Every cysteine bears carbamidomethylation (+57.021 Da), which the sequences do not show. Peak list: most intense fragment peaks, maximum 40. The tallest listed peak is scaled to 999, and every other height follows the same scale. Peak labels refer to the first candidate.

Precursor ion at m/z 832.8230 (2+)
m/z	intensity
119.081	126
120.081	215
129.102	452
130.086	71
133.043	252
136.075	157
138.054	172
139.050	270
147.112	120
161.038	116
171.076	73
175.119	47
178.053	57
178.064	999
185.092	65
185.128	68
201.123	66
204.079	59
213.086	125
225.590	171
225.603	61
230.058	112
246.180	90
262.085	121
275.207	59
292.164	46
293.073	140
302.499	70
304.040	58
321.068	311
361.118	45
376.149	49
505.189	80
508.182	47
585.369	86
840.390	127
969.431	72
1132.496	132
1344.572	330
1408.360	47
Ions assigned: 120.081: imm. F, 129.102: y1-H2O, 130.086: y1-NH3, 133.043: a1, 136.075: imm. Y, 147.112: y1, 246.180: y2, 293.073: a2, 321.068: b2, 361.118: int CAE, 376.149: int PDY, 505.189: int PDYE, 508.182: int FCAE, 840.390: y7, 969.431: y8, 1132.496: y9, 1344.572: y11
Hits:
- CCPDYESFCAEVK (secure, 99%)
Protein match: Isoform C of Proteoglycan 4 (PRG4, Q92954-3)
Protein positions: 96-108
Organism: Homo sapiens
Measured neutral mass: 1663.631 Da

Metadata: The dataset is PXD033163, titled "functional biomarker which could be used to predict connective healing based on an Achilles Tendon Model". The specimen is from Homo sapiens. Conditions of this sample: material: Achilles tendon biopsy; clinical group: acute Achilles tendon rupture; method: C18 nanoLC, Q Exactive HF, data-dependent HCD. For digestion, trypsin was used. Fragmentation by HCD.